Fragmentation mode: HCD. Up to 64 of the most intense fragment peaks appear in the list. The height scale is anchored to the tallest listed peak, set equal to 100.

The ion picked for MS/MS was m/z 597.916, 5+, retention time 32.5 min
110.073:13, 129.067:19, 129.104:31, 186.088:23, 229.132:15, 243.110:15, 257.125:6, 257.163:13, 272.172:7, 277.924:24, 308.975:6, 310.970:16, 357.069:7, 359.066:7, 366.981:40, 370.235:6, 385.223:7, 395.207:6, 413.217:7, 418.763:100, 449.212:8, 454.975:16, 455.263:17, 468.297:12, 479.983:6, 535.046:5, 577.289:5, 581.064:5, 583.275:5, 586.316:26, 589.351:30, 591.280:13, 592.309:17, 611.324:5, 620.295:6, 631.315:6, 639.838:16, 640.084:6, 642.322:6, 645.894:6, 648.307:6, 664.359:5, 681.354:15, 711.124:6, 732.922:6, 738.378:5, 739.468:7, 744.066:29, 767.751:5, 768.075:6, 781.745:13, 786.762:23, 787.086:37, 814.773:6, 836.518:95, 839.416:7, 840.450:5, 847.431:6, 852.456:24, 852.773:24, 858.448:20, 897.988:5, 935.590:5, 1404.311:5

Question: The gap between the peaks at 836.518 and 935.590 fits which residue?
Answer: Here the gap is 99.072, a match for valine (V) with its residue mass of 99.068.

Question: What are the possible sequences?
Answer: GAGAGVGGTGAGLQHSQDSSLNQVPPNKKPR
Match confidence: firm, 99%
Next best: none close

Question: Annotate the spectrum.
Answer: [(110.07, "imm(H)"), (129.07, "b2"), (186.09, "b3"), (229.13, "a4"), (243.11, "int. NQ"), (257.13, "b4"), (272.17, "y2"), (370.24, "y6^2"), (385.22, "a6"), (395.21, "b6-18"), (413.22, "b6"), (418.76, "y7^2"), (455.26, "int. LNQV"), (468.30, "y8^2"), (589.35, "y10^2"), (631.32, "b16-17^2"), (645.89, "y11^2"), (732.92, "y13^2"), (739.47, "y6"), (744.07, "y20^3"), (767.75, "y21^3"), (786.76, "y22^3"), (836.52, "y7"), (858.45, "y25^3"), (897.99, "y16^2"), (935.59, "y8")]

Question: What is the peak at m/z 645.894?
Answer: m/z 645.894: y11^2, the last 11 residues (LNQVPPNKKPR), charge 2+.

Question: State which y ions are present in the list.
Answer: y2, y6, y7, y8, y10, y11, y13, y16, y20, y21, y22 and y25.

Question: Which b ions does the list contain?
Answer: b2, b3, b4 and b6.

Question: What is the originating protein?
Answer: Cyclin-dependent kinase 19 (CDK19, Q9BWU1), residues 411 to 441.